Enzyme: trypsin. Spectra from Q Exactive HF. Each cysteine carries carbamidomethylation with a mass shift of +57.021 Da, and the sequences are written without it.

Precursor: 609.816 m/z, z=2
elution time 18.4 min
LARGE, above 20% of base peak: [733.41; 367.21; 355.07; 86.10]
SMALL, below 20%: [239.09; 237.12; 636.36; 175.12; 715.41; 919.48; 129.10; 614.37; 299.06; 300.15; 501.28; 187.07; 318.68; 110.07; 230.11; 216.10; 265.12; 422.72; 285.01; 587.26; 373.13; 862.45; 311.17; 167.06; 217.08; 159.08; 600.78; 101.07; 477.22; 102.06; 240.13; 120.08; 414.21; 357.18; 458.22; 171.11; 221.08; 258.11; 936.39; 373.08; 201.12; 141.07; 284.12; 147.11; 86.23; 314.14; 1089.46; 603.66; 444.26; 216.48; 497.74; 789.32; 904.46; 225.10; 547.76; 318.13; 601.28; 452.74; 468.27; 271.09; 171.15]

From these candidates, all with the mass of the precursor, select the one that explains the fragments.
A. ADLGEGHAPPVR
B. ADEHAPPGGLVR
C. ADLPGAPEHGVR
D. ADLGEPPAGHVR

ADLGEPPAGHVR (D).

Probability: 0.99
Peak identities: [(86.10, "immonium L/I"), (102.06, "immonium E"), (110.07, "immonium H"), (159.08, "a2"), (171.11, "internal-LG"), (175.12, "y1"), (187.07, "b2"), (284.12, "internal-GEP"), (300.15, "b3"), (318.68, "y6++"), (357.18, "b4"), (367.21, "y7++"), (422.72, "y8-H2O++"), (468.27, "y4"), (636.36, "y6"), (733.41, "y7"), (862.45, "y8"), (919.48, "y9")]